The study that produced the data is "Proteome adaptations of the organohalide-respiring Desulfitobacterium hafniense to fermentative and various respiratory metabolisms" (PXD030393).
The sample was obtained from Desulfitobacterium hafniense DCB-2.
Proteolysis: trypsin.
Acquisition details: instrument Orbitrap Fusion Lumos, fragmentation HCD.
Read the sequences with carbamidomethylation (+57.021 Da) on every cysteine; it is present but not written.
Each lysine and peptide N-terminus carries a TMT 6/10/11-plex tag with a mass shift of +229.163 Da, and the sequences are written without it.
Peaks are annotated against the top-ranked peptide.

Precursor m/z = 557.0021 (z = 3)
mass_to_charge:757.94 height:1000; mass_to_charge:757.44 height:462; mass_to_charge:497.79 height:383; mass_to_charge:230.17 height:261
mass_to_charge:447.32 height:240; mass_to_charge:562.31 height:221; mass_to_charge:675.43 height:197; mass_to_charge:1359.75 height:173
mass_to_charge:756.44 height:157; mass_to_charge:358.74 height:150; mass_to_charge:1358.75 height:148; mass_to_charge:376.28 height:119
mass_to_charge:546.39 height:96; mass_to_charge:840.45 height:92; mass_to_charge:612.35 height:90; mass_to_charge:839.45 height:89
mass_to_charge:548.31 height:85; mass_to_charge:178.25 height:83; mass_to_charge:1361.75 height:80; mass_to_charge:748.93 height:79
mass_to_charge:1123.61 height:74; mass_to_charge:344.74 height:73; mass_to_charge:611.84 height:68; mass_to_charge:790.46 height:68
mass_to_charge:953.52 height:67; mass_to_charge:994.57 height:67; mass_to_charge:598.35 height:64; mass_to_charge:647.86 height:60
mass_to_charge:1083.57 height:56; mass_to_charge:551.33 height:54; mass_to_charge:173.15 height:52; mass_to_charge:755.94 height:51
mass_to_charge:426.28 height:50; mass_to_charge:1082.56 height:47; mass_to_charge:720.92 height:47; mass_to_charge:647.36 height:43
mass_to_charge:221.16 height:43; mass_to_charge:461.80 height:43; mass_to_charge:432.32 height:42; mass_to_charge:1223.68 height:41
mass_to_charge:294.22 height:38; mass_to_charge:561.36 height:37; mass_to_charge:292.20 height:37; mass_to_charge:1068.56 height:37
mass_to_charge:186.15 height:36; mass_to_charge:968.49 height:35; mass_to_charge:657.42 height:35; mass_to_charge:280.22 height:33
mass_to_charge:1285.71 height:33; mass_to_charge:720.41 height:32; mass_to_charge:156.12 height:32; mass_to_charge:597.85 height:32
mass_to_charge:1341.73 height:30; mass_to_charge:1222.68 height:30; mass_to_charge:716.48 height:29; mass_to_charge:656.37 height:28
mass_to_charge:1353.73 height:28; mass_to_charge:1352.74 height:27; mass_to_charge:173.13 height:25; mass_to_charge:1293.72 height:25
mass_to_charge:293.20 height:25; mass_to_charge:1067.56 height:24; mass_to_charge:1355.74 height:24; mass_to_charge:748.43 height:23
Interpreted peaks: [(376.28, "y1"), (447.32, "y2"), (546.39, "y3"), (675.43, "y4"), (790.46, "y5"), (953.52, "y6"), (1082.56, "y7"), (294.22, "b1²⁺"), (716.48, "b2"), (358.74, "b2²⁺"), (994.57, "b4"), (497.79, "b4²⁺"), (1123.61, "b5"), (562.31, "b5²⁺"), (1222.68, "b6"), (611.84, "b6²⁺"), (1293.72, "b7"), (647.36, "b7²⁺"), (657.42, "y4-H2O"), (230.17, "tag ion"), (612.35, "b6²⁺ isotope"), (647.86, "b7²⁺ isotope"), (1083.57, "y7 isotope"), (1223.68, "b6 isotope")]
Candidate: KEYDEVAK, 99%
Mods: only the fixed ones | Molecular formula: C67[13C]12H128N13[15N]3O22 | Monoisotopic mass: 1667.9703 Da | Explained intensity: 41% | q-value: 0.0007 | Neutral mass: 1667.984 Da | Stretches of unproven order: none